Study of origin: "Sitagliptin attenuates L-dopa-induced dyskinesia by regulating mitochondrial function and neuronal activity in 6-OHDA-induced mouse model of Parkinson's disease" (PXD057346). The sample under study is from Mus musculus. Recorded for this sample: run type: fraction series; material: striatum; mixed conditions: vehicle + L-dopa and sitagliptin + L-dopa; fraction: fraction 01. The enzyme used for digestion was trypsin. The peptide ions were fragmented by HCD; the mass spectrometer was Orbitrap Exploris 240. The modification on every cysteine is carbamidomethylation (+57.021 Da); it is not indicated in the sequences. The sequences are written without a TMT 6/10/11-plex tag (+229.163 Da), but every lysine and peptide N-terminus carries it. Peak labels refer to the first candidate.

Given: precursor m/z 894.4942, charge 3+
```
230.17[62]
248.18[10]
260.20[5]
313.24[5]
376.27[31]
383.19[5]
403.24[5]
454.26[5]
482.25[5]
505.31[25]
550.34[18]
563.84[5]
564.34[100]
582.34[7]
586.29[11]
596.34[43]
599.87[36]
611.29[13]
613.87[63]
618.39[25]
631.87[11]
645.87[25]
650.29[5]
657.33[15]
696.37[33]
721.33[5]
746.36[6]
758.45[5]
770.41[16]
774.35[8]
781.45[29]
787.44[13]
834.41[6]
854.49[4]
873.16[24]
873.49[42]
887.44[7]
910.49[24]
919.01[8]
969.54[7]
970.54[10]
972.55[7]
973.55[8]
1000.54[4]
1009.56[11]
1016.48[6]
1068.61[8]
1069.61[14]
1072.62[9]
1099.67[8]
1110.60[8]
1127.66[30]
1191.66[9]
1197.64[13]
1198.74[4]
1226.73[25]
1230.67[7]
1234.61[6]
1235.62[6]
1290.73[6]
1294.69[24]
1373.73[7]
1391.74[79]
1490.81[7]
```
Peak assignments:
1391.74 y10
230.17 intact tag
596.34 b7++
873.49 precursor-CH4SO+++ iso1
696.37 y10++
376.27 y1
1127.66 b7-CH4SO
781.45 y4
645.87 b8++
505.31 y2
618.39 y3
1226.73 b8-CH4SO
910.49 y5
873.16 precursor-CH4SO+++
1294.69 y9
770.41 b6-CH4SO
657.33 b5-CH4SO
1197.64 y8
611.29 internal-PPSTVE
1009.56 y6
586.29 b4-CH4SO
1191.66 b7
1110.60 y7
1373.73 y10-H2O
1490.81 y11
1290.73 b8
834.41 b6
383.19 internal-PPST
482.25 internal-PPSTV
721.33 b5
650.29 b4
Top hit: GM[+15.9949]SEALKVPPSTVEYLEK [99%]
Elemental formula: C112[13C]12H204N23[15N]3O36S
Calculated mass: 2680.4966 Da
Error: -13.3 ppm
Explained intensity: 61%
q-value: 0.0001
Protein's organism: Mus musculus
Order not shown by the fragments: G1-E4